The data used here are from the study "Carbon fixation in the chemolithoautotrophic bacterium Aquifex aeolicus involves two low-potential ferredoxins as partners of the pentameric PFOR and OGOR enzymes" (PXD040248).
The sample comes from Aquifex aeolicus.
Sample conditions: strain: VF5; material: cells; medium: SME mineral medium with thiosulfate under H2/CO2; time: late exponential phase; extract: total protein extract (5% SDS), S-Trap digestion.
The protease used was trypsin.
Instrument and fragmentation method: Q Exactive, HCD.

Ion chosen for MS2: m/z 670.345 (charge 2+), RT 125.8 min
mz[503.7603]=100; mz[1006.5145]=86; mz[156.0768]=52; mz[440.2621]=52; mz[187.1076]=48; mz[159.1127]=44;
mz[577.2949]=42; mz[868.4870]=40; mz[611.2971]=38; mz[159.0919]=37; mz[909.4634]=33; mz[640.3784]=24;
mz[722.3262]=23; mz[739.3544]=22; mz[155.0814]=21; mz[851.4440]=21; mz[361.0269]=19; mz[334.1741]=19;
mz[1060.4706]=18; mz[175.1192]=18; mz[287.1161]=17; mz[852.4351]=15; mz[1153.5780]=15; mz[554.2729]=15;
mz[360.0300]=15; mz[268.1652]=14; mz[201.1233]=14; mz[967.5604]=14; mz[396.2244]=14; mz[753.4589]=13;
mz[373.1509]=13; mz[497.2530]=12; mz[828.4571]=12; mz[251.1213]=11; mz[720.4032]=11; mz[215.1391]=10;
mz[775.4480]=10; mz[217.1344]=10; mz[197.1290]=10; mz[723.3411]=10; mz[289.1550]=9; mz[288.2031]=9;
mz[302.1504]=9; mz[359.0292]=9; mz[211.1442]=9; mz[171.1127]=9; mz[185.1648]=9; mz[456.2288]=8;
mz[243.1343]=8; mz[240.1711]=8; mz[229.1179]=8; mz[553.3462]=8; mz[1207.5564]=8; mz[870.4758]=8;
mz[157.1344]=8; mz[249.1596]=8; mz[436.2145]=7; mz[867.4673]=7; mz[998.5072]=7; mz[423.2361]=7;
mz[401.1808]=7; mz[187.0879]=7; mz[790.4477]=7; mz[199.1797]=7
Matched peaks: 156.0768 [y1 +H], 287.1161 [y2 +M], 497.2530 [y4 +PL], 554.2729 [y5 +G], 611.2971 [y6 +G], 739.3544 [y7 +Q], 852.4351 [y8 +I], 909.4634 [y9 +G], 1006.5145 [y10 +P], 503.7603 [y10 2+], 1153.5780 [y11 +F], 577.2949 [y11 2+], 187.1076 [b2 +SV], 334.1741 [b3 +F], 722.3262 [y7-NH3], 159.1127 [a2], 155.0814 [int. PG], 171.1127 [int. GI], 211.1442 [int. PL], 268.1652 [int. PGI], 302.1504 [int. FPG], 396.2244 [int. PGIQ]
Leading candidate: SVFPGIQGGPLMH
Confidence: secure
Theoretical neutral mass: 1338.6754 Da | Share of listed intensity explained: 55% | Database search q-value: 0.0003 | Source protein: Serine hydroxymethyltransferase (glyA, O66776) | Species: Aquifex aeolicus | Observed mass: 1338.675 Da | Specificity: one end was not made by the enzyme | Order taken from the database: S1-V2, P10-L11